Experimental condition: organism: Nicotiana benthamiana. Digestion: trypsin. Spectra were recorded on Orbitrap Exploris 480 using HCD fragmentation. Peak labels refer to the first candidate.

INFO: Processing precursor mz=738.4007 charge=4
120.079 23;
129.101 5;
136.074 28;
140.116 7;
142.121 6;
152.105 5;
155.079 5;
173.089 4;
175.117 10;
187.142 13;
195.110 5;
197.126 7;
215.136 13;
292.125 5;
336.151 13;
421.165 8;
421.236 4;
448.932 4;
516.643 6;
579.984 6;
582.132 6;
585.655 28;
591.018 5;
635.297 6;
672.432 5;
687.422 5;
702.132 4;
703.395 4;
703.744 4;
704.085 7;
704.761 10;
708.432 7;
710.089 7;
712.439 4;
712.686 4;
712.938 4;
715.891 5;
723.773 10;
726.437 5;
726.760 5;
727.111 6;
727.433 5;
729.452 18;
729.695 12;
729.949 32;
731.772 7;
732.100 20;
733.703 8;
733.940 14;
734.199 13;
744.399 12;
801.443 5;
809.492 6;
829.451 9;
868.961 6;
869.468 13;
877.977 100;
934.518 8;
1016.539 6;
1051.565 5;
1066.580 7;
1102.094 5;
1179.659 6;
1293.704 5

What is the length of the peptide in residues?
27 residues.

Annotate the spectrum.
120.079 Imm-F
136.074 Imm-Y
155.079 PG internal
173.089 TA internal
175.117 y(1)+
187.142 a(2)+
197.126 b(2)-H2O+
215.136 b(2)+
292.125 SGF internal
336.151 TAY internal
421.165 SGFE internal
585.655 y(16)+++
635.297 b(6)+
672.432 y(6)+
715.891 y(12)++
744.399 y(13)++
809.492 y(7)+
829.451 y(15)++
869.468 y(16)-NH3++
877.977 y(16)++
934.518 y(17)++
1051.565 y(19)++
1066.580 y(9)+
1102.094 y(20)++
1179.659 y(10)+
1293.704 y(11)+

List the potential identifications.
LTSGFEITAYIPGIGHNLQEHSVVLVR (confidence 99%)

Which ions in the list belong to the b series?
b2 and b6.

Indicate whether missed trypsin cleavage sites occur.
Missed sites: 0.